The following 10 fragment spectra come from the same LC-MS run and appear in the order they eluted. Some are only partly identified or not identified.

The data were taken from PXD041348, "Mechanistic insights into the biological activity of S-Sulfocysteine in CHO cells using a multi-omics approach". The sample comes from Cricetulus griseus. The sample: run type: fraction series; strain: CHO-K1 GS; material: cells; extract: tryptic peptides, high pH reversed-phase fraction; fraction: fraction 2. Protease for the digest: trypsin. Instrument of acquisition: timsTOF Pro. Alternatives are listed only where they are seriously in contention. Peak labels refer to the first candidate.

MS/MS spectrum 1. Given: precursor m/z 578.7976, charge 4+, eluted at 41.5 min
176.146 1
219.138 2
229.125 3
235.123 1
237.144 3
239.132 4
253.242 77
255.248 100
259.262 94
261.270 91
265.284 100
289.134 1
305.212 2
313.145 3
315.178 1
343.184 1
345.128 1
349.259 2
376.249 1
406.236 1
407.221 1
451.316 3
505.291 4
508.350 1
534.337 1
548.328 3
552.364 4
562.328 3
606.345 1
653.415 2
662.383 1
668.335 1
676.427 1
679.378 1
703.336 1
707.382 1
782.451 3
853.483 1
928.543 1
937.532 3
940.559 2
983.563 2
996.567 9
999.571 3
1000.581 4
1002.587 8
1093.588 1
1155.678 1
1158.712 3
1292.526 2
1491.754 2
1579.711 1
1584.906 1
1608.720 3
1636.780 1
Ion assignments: y1 451.32, y2 508.35, y4 676.43, b13++ 703.34, b15 1579.71, b16 1636.78, tag ion 305.21
Plausible peptides:
  [+304.2071]-SGDGGTSRPGDGGSSGPAGK[+304.2071] (90%)
Elemental formula: C81[13C]14H156N26[15N]4O36 | Calculated monoisotopic mass: 2311.1650 Da | Share of listed intensity explained: 2% | From protein: Protein CDV3 homolog isoform X5 (Cdv3, A0A9J7G167) | Species: Cricetulus griseus

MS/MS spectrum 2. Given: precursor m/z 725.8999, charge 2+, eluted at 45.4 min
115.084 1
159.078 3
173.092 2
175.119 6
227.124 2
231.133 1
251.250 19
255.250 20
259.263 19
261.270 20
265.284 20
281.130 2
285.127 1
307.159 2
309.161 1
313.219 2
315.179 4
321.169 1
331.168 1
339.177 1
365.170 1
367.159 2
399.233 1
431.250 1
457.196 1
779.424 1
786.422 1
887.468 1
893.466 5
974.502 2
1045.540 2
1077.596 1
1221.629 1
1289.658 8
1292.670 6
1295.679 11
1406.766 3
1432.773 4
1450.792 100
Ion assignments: y1 175.12, y7 786.42, y8 887.47, y9 974.50, y10 1045.54, b5 779.42, b6 893.47, b8 1077.60, precursor 1450.79
Plausible peptides:
  [+304.2071]-TASTNNIAQAR (90%)
Elemental formula: C53[13C]7H104N18[15N]2O21 | Calculated monoisotopic mass: 1449.7860 Da | Share of listed intensity explained: 43% | From protein: Guanine nucleotide-binding protein subunit gamma (Gng12, G3I7T9) | Species: Cricetulus griseus

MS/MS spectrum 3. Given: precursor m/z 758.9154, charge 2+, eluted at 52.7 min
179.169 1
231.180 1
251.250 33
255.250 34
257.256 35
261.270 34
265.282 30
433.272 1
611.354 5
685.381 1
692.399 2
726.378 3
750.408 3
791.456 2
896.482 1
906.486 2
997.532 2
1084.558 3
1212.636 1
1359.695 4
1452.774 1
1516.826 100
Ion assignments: y2 611.35, y3 726.38, y5 896.48, y6 997.53, y7 1084.56, b1 433.27, b4 692.40, b5 791.46, b6 906.49, precursor-NH3++ 750.41, precursor 1516.83
Plausible peptides:
  [+304.2071]-QSTAVDC[+57.0215]K[+304.2071] (90%)
Elemental formula: C51[13C]14H111N13[15N]4O21S | Calculated monoisotopic mass: 1515.8212 Da | Share of listed intensity explained: 41%

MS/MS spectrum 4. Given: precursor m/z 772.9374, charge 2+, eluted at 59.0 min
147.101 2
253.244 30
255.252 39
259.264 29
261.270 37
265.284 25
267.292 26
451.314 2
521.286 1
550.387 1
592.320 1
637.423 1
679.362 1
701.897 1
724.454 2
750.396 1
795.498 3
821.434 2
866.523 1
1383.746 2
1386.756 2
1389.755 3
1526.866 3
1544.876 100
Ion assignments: y1 451.31, y2 550.39, y3 637.42, y4 724.45, y5 795.50, y6 866.52, b2 521.29, b3 592.32, b4 679.36, b5 750.40, b6 821.43, precursor 1544.88
Plausible peptides:
  [+304.2071]-SEASAASSVK[+304.2071] (90%)
Elemental formula: C53[13C]14H115N13[15N]4O23 | Calculated monoisotopic mass: 1543.8703 Da | Share of listed intensity explained: 37%

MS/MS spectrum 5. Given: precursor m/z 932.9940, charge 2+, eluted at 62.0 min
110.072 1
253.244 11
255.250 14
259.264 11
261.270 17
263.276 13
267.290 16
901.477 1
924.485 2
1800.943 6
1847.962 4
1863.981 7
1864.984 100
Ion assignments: precursor-NH3++ 924.49, precursor 1864.98, immonium H 110.07
Plausible peptides:
  [+304.2071]-NC[+57.0215]HLNENIDK[+304.2071] (60%)

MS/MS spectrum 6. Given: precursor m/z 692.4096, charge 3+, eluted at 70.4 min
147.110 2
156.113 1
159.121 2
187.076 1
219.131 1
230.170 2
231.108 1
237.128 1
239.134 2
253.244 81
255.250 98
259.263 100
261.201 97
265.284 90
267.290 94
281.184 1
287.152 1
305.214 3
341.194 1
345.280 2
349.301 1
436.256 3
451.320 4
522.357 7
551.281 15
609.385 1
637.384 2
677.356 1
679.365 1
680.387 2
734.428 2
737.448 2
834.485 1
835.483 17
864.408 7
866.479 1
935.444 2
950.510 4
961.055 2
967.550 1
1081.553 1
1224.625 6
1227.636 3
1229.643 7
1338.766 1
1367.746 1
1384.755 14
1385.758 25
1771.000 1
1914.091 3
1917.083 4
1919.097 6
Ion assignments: y1 451.32, y2 522.36, y3 609.39, y5 737.45, y6 866.48, y7 967.55, b6 1338.77, y7-NH3 950.51, tag ion 305.21
Plausible peptides:
  [+304.2071]-K[+304.2071]LEETEGASAK[+304.2071] (90%)
Elemental formula: C72[13C]21H158N16[15N]6O29 | Calculated monoisotopic mass: 2074.2092 Da | Share of listed intensity explained: 3%
Likely also present: [+304.2071]-MDPTDAK[+304.2071]/2 at m/z 693.38, with b2 551.28, y3 637.38, y5 835.48, b5 864.41, b6 935.44

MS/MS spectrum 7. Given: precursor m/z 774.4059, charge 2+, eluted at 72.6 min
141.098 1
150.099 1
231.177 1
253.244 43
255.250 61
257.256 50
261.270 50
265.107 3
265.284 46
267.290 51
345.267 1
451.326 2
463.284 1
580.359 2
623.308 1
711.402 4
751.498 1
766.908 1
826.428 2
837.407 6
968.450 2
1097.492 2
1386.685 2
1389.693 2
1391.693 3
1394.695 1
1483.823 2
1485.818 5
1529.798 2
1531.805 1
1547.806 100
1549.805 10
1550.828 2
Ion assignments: y2 580.36, y3 711.40, y4 826.43, b2 463.28, b3 623.31, b5 837.41, b6 968.45, b7 1097.49, precursor 1547.81
Plausible peptides:
  [+304.2071]-ASC[+57.0215]VDMEK[+304.2071] (90%)
Elemental formula: C52[13C]14H112N12[15N]4O21S2 | Calculated monoisotopic mass: 1546.7980 Da | Share of listed intensity explained: 26%

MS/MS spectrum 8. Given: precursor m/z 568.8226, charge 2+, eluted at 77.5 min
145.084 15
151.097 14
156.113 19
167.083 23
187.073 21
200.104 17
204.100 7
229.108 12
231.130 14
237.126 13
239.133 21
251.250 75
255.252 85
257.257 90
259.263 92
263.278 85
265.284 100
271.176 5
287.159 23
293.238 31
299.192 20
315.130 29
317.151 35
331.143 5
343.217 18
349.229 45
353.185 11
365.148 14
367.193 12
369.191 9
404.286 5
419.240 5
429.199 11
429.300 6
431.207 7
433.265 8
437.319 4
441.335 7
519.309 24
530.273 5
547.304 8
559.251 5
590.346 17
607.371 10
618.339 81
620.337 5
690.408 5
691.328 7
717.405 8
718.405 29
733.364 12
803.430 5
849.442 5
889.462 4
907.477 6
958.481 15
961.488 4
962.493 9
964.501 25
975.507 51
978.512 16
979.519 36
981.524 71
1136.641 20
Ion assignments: y3 419.24, y4 547.30, y5 618.34, y6 733.36, y6++ 367.19, b1 404.29, b2 519.31, b3 590.35, b4 718.41, b5 849.44, y2-NH3 271.18, y4-NH3 530.27, a4 690.41, precursor 1136.64
Plausible peptides:
  [+304.2071]-VDAQMLR (90%)
Elemental formula: C42[13C]7H86N12[15N]2O14S | Calculated monoisotopic mass: 1135.6344 Da | Share of listed intensity explained: 15%

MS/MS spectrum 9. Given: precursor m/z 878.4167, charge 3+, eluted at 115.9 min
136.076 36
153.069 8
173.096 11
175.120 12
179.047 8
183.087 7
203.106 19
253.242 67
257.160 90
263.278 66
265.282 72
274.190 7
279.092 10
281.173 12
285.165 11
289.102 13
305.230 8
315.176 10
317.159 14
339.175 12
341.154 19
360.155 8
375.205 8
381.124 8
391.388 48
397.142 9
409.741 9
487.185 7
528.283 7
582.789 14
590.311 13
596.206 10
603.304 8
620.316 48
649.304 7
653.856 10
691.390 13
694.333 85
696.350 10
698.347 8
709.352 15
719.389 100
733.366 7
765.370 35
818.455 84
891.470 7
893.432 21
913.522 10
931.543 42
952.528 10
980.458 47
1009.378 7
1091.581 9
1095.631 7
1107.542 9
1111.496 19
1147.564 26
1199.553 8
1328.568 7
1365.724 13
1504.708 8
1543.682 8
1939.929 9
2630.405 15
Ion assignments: y1 175.12, y2 274.19, y5 694.33, y6 765.37, y7 893.43, y8 980.46, y9 1111.50, b3 620.32, b4 719.39, b5 818.46, b6 931.54, b7 1091.58, b16 1939.93, y2-NH3 257.16, b6-H2O 913.52, b12-H2O 1504.71, a4 691.39, immonium Y 136.08
Plausible peptides:
  [+304.2071]-DAEVVLC[+57.0215]GGTESMSQAPYC[+57.0215]VR (99%)
Elemental formula: C103[13C]7H178N28[15N]2O38S3 | Calculated monoisotopic mass: 2632.2256 Da | Share of listed intensity explained: 50%

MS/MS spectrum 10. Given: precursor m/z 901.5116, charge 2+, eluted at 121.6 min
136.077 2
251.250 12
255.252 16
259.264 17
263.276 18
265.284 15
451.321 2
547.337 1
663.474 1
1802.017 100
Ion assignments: y1 451.32, y3 663.47, b2 547.34, precursor 1802.02, immonium Y 136.08
Plausible peptides:
  [+304.2071]-LEAGDYADLVK[+304.2071] (90%)
Elemental formula: C69[13C]14H134N14[15N]4O25 | Calculated monoisotopic mass: 1801.0119 Da | Share of listed intensity explained: 57% | From protein: Cytoskeleton-associated protein 5 (Ckap5, A0A8C2M2M6) | Species: Cricetulus griseus